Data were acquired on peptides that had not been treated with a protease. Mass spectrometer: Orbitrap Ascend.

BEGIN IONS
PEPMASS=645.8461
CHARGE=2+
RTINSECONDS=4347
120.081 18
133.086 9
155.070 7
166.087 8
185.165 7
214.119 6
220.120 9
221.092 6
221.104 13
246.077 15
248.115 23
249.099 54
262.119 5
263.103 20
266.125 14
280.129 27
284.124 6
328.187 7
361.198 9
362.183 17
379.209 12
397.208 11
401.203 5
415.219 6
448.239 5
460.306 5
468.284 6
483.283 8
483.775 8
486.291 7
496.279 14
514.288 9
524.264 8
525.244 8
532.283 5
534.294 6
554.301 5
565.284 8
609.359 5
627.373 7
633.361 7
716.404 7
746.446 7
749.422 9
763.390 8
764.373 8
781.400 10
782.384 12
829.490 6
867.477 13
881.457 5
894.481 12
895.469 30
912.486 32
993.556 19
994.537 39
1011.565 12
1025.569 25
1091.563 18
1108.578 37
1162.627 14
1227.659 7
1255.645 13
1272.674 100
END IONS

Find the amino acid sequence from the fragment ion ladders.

With a charge of 2+, the precursor at m/z 645.8461 amounts to 1289.678 Da as a neutral molecule.

y-ion ladder, read starting at the C-terminus, from H2O plus a proton (19.018):
y1 166.087: +147.069 = F
y2 280.129: +114.042 = N
y 749.422: +469.293 = a stretch that the mass alone does not identify
y 1025.569: +276.147 = a mass that would fit L/I + Y
y 1162.627: +137.058 = H
The whole peptide (MH+) lies 128.06 above the last y ion, matching Q

Beginning at a proton (1.007), read the b ions from the N-terminus:
b2 266.125: +265.118 = a mass that would fit H + Q
b3 379.209: +113.084 = L/I
b 1011.565: +632.356 = a stretch that the mass alone does not identify
Beyond the last b ion, up to the whole peptide (MH+, less water): 261.11 = a mass that would fit F + N

Between the cleavages of b 379.209 and y 749.422, by the precursor mass: 163.06 = Y

Combined: QHLY<gap 469.293>NF. These steps give only the mass of each gap. Any L could be I.

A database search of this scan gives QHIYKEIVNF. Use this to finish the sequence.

469.293: KEIV, 469.290 by calculation
Calculated mass 1289.677 Da; observed 1289.678 Da.

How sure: 99%
Peaks accounted for: 166.087 [y1] | 280.129 [y2] | 749.422 [y6] | 1025.569 [y8] | 1162.627 [y9] | 266.125 [b2] | 379.209 [b3] | 1011.565 [b8] | 262.119 [y2-H2O] | 263.103 [y2-NH3] | 248.115 [b2-H2O] | 249.099 [b2-NH3] | 361.198 [b3-H2O] | 362.183 [b3-NH3] | 524.264 [b4-H2O] | 525.244 [b4-NH3] | 781.400 [b6-H2O] | 782.384 [b6-NH3] | 894.481 [b7-H2O] | 895.469 [b7-NH3] | 448.239 [b7-NH3^2] | 993.556 [b8-H2O] | 994.537 [b8-NH3] | 1108.578 [b9-NH3] | 554.301 [b9-H2O^2] | 214.119 [internal VN] | 534.294 [internal IYKE] | 120.081 [immonium F]